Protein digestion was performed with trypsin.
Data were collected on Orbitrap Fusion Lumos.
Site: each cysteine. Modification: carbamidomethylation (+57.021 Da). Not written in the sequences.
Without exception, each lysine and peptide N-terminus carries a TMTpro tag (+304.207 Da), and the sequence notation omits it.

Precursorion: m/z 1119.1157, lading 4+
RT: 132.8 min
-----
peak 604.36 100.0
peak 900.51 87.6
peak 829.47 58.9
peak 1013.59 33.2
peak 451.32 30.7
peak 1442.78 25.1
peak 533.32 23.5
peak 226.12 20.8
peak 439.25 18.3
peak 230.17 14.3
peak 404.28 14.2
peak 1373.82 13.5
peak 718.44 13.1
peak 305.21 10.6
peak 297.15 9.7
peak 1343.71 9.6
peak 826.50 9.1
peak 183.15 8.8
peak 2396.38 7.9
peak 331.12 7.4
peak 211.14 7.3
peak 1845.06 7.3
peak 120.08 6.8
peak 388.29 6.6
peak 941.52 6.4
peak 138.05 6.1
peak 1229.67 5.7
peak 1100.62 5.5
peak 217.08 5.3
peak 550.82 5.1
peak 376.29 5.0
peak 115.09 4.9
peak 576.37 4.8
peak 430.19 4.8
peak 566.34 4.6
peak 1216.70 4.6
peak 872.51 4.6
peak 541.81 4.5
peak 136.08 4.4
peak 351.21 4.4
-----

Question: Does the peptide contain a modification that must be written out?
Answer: Yep: oxidation on M15.

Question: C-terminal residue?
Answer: Lysine [K].

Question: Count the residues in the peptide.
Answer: 33 amino acid residues.

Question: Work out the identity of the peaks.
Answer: 604.36 = b3 | 900.51 = b6 | 829.47 = b5 | 1013.59 = b7 | 451.32 = y1 | 1442.78 = b11 | 533.32 = b2 | 226.12 = internal-PQ | 439.25 = internal-PLLD | 404.28 = b1 | 1373.82 = y6 | 305.21 = tag ion | 297.15 = internal-APQ | 1343.71 = b10 | 826.50 = y4 | 183.15 = internal-PL-CO | 2396.38 = y16 | 331.12 = internal-SEN | 211.14 = internal-PL | 1845.06 = y11 | 120.08 = imm F | 941.52 = y5 | 1229.67 = b9 | 1100.62 = b8 | 217.08 = internal-SE | 376.29 = a1 | 576.37 = a3 | 430.19 = internal-SENV | 566.34 = y2 | 872.51 = a6

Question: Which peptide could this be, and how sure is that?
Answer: VEAPQALSENVLFGM[Oxidation]GNPLLDISAVVDKDFLDK
Certainty: 0.99